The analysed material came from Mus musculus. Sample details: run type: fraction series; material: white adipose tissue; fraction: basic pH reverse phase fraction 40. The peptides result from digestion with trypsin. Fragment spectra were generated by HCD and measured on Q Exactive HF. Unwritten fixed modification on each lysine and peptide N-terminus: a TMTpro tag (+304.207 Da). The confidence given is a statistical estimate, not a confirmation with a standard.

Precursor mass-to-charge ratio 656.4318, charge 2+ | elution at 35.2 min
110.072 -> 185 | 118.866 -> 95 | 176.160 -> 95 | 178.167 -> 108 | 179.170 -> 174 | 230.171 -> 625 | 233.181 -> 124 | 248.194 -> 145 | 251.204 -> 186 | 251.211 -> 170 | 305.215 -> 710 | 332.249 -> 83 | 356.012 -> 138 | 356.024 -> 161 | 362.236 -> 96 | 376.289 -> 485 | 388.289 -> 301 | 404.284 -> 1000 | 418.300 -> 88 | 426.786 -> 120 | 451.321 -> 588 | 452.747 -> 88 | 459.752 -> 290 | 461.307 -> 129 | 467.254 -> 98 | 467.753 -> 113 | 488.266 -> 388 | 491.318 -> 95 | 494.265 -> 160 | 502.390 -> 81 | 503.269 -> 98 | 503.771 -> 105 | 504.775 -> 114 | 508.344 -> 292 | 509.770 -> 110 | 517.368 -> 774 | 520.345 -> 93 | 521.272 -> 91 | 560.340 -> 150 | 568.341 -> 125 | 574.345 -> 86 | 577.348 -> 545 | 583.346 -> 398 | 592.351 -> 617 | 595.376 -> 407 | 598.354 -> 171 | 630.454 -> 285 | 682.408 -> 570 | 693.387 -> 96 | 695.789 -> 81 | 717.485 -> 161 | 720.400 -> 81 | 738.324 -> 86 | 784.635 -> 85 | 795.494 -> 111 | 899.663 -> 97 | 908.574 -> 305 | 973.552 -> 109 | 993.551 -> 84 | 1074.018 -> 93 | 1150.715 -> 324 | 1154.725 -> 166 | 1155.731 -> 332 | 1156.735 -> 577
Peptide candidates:
1) VLISSGK (confidence 95%)
Modifications: only the fixed ones
Elemental formula: C47[13C]14H108N10[15N]4O16
Precursor error: +5.5 ppm
Share of listed intensity explained: 39%
Cleavages seen: 6 of 6
Observed mass: 1310.849 Da
Order taken from the database: none
Ions assigned: 451.321 y1 | 508.344 y2 | 595.376 y3 | 682.408 y4 | 795.494 y5 | 908.574 y6 | 404.284 b1 | 517.368 b2 | 630.454 b3 | 717.485 b4 | 491.318 y2-NH3 | 376.289 a1 | 305.215 whole tag